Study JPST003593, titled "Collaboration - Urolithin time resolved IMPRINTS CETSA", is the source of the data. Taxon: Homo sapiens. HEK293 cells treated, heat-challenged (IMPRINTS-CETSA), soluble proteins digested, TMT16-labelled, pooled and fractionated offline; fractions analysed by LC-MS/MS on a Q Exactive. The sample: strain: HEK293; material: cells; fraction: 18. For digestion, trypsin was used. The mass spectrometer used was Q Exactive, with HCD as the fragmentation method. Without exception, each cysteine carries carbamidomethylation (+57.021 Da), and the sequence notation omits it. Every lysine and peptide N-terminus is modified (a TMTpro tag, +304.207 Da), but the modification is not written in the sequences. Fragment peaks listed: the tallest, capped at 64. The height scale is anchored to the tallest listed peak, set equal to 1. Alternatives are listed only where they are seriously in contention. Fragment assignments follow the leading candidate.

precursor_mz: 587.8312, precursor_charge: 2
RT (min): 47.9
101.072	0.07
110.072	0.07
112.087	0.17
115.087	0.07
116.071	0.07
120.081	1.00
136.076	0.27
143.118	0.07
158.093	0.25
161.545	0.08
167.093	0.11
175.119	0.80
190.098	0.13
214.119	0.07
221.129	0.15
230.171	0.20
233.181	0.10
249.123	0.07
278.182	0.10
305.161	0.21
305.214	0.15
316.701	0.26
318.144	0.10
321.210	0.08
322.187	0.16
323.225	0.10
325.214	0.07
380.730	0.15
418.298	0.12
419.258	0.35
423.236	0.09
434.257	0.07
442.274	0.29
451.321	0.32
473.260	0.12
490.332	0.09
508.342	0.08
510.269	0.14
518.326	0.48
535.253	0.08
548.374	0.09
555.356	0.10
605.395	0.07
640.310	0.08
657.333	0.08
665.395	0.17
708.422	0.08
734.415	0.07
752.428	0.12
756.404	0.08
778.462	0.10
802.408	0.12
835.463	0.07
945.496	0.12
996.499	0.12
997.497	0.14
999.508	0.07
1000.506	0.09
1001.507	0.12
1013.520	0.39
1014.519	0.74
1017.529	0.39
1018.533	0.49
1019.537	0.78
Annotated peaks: 175.119 (y1) | 322.187 (y2) | 423.236 (y3) | 510.269 (y4) | 657.333 (y5) | 756.404 (y6) | 419.258 (b1) | 518.326 (b2) | 665.395 (b3) | 752.428 (b4) | 158.093 (y1-17) | 305.161 (y2-17) | 640.310 (y5-17) | 734.415 (b4-18) | 835.463 (b5-18) | 490.332 (a2) | 112.087 (immonium R-17) | 120.081 (immonium F) | 305.214 (tag ion)
First choice: NVFSTFR (prob. 99%)
PTMs: only the fixed ones
Molecular formula: C48[13C]7H84N12[15N]2O14
Calculated monoisotopic mass: 1173.6467 Da
Share of listed intensity explained: 38%
Backbone bonds with an ion: 6 of 6
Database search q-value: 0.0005
Precursor neutral mass: 1173.648 Da
Order not shown by the fragments: none